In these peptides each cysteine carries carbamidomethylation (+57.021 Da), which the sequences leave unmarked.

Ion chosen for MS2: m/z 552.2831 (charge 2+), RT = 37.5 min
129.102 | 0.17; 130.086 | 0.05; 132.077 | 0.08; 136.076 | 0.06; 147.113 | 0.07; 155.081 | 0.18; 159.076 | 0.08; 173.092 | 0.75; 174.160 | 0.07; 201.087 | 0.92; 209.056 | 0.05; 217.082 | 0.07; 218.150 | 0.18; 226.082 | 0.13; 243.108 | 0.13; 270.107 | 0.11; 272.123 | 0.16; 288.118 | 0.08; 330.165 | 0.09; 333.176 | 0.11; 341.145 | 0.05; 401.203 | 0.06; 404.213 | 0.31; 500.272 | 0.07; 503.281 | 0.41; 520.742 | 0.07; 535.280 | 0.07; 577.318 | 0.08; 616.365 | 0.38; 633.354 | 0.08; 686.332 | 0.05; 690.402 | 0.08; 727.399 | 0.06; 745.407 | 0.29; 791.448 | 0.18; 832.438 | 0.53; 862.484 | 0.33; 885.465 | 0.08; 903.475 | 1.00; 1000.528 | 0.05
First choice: AEASEIVADAK
Confidence: almost certain, 99%
Chemical formula: C46H78N12O19 | Theoretical neutral mass: 1102.5506 Da | Mass error: +0.9 ppm | Explained intensity: 77% | Cleavages seen: 9 of 10 | Order not shown by the fragments: A1-E2
Fragment assignments:
y1-H2O: 129.102
y1-NH3: 130.086
y1: 147.113
internal AS: 159.076
a2: 173.092
b2: 201.087
internal SE: 217.082
y2: 218.150
internal EAS-H2O: 270.107
b3: 272.123
internal EAS: 288.118
internal SEI: 330.165
y3: 333.176
b4-H2O: 341.145
internal ASEI: 401.203
y4: 404.213
y5: 503.281
y6: 616.365
y7-H2O: 727.399
y7: 745.407
y8: 832.438
y9-H2O: 885.465
y9: 903.475

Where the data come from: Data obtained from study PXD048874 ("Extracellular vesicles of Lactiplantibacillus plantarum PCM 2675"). Recorded for this sample: organism: Lactiplantibacillus plantarum; strain: PCM 2675; material: extracellular vesicles; medium: MRS agar. Proteolysis was carried out with trypsin. The measurements were made on Q Exactive HF.